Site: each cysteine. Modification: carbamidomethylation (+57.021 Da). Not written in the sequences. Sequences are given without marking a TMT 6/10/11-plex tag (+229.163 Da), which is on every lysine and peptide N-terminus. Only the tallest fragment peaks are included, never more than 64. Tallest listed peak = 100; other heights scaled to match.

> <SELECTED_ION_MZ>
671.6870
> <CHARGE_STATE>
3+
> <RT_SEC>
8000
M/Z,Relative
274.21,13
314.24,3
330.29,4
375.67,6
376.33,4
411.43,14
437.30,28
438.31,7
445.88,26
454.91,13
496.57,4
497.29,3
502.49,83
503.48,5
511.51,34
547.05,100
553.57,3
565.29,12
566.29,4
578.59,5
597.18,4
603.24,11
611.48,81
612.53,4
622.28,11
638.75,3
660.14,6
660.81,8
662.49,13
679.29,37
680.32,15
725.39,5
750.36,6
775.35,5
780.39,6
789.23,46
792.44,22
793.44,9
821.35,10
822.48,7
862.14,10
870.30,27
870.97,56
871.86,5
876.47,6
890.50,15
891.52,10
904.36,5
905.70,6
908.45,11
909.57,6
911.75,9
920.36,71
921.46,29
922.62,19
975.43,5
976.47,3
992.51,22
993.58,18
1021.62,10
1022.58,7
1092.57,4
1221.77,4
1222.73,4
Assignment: AAACFASLAELNQYVR (confident)
Theoretical neutral mass: 2012.0352 Da
Precursor mass error: +2.0 ppm
Share of listed intensity explained: 74%
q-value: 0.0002
From protein: Ubiquitin-activating enzyme E1 1 (PAPYR_7259, A0ABQ8UDI7)
Protein positions: 94-109
Neutral mass: 2012.039 Da
Peak labels: 274.21 [y2] | 411.43 [b6++] | 437.30 [y3] | 438.31 [y3 isotope] | 454.91 [b7++] | 502.49 [b8-H2O++] | 511.51 [b8++] | 547.05 [b9++] | 553.57 [y9++] | 565.29 [y4] | 566.29 [y4 isotope] | 603.24 [b4] | 611.48 [b10++] | 679.29 [y5] | 680.32 [y5 isotope] | 750.36 [b5] | 789.23 [b13++] | 792.44 [y6] | 821.35 [b6 or y14++] | 870.30 [b14++] | 890.50 [b7-H2O] | 891.52 [b7-H2O isotope] | 908.45 [b7] | 909.57 [b7 isotope] | 920.36 [b15++] | 921.46 [y7] | 922.62 [y7 isotope] | 992.51 [y8] | 1021.62 [b8] | 1022.58 [b8 isotope] | 1092.57 [b9]

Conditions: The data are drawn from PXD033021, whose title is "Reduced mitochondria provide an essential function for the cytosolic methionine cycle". In terms of species, the sample is from Paratrimastix pyriformis. Recorded for this sample: material: cells; tmt channels: differential centrifugation subcellular fractions (LOPIT). Proteolysis was carried out with trypsin. The instrument in this experiment was Orbitrap Fusion; ions were fragmented by CID. Fragment tolerance: 0.5 m/z.